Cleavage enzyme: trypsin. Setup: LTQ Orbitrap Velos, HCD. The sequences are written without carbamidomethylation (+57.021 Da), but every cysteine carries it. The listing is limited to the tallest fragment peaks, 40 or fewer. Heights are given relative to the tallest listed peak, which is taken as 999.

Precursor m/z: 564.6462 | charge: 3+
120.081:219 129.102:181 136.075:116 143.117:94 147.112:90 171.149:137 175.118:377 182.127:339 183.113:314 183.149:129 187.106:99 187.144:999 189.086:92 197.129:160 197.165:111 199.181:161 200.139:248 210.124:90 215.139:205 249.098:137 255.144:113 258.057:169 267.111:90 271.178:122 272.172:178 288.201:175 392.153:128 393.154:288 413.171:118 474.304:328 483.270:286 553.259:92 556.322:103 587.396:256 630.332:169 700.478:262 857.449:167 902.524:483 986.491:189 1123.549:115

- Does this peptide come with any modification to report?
  Nope.

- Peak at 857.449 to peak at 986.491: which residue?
  They sit 129.042 apart, and that matches glutamate (E) (residue mass 129.043).

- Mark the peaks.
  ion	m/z
y1	175.12
y2	272.17
y4	483.27
y5	630.33
y7	857.45
y8	986.49
y9	1123.55
b2	215.14
y2-NH3	255.14
b2-H2O	197.13
a2	187.14
immonium F	120.08

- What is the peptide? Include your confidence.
  TIIIQHENIFPNPR
Confidence in the match: very high, 99%

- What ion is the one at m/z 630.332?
  m/z 630.332: y5, the last 5 residues (FPNPR), charge 1+.

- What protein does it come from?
  SLIT-ROBO Rho GTPase-activating protein 2 (Srgap2, Q91Z67), residues 670 to 683.

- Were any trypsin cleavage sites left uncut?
  Zero missed sites.